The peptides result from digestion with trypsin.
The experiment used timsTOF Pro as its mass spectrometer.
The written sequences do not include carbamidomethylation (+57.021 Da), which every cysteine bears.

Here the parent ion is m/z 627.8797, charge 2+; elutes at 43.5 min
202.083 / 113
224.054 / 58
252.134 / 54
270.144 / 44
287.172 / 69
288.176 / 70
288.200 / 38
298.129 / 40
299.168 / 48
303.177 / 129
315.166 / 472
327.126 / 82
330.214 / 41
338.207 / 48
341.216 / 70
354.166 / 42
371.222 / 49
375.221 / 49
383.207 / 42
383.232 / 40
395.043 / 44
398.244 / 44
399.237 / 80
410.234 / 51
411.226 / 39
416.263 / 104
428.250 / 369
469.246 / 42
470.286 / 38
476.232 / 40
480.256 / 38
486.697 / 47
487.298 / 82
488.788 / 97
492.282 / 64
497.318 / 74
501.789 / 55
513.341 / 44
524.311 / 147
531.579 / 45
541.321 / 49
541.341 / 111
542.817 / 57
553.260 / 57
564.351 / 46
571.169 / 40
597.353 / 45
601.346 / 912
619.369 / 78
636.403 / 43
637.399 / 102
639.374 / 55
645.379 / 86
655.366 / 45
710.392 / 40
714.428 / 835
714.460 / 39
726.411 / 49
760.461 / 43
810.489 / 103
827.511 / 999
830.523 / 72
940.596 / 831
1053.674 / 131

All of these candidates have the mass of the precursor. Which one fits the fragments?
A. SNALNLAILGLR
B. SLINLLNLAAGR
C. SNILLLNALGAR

C
Matches among the b and y ions: 3 for A, 7 for B and 12 for C.

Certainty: near certain
Peaks accounted for: 303.177 is y3 +GAR; 416.263 is y4 +L; 487.298 is y5 +A; 601.346 is y6 +N; 714.428 is y7 +L; 827.511 is y8 +L; 940.596 is y9 +L; 1053.674 is y10 +I; 202.083 is b2 +SN; 315.166 is b3 +I; 428.250 is b4 +L; 541.341 is b5 +L; 399.237 is y4-NH3; 810.489 is y8-NH3; 410.234 is b4-H2O; 411.226 is b4-NH3; 524.311 is b5-NH3; 636.403 is b6-H2O; 637.399 is b6-NH3; 287.172 is a3; 513.341 is a5; 619.369 is p-NH3²⁺; 341.216 is int NIL